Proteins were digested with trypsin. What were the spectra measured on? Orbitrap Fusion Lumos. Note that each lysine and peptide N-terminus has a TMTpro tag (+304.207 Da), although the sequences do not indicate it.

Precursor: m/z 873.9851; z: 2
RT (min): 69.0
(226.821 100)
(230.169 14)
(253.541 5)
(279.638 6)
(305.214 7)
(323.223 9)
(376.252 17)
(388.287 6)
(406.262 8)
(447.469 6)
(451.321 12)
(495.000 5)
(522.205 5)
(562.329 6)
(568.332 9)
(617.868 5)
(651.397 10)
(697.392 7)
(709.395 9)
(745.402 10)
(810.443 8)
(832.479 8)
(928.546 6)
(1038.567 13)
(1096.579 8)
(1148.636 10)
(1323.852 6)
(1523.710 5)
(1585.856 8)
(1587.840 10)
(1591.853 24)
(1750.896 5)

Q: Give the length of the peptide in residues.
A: It has 11 residues.

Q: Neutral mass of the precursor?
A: 1745.956 Da, calculated as (m/z − 1.00728) × 2.

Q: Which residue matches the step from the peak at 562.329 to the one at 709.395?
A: The interval measures 147.066 and matches phenylalanine (F), residue mass 147.068.

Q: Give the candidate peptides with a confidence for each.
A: AWFTGGATAEK, confident, 99%

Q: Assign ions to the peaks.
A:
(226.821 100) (none)
(230.169 14) (none)
(253.541 5) (none)
(279.638 6) (none)
(305.214 7) (whole tag)
(323.223 9) (none)
(376.252 17) (b1)
(388.287 6) (none)
(406.262 8) (none)
(447.469 6) (none)
(451.321 12) (y1)
(495.000 5) (none)
(522.205 5) (none)
(562.329 6) (b2)
(568.332 9) (none)
(617.868 5) (none)
(651.397 10) (y3)
(697.392 7) (none)
(709.395 9) (b3)
(745.402 10) (none)
(810.443 8) (b4)
(832.479 8) (none)
(928.546 6) (none)
(1038.567 13) (y8)
(1096.579 8) (b8)
(1148.636 10) (none)
(1323.852 6) (none)
(1523.710 5) (none)
(1585.856 8) (none)
(1587.840 10) (none)
(1591.853 24) (none)
(1750.896 5) (none)

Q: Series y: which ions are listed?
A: y1, y3 and y8.

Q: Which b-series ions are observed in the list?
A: b1, b2, b3, b4 and b8.

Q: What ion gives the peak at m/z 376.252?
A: Identity of m/z 376.252: b1 - the first residue (A), charge 1+.

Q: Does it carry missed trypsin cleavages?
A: Missed sites: 0.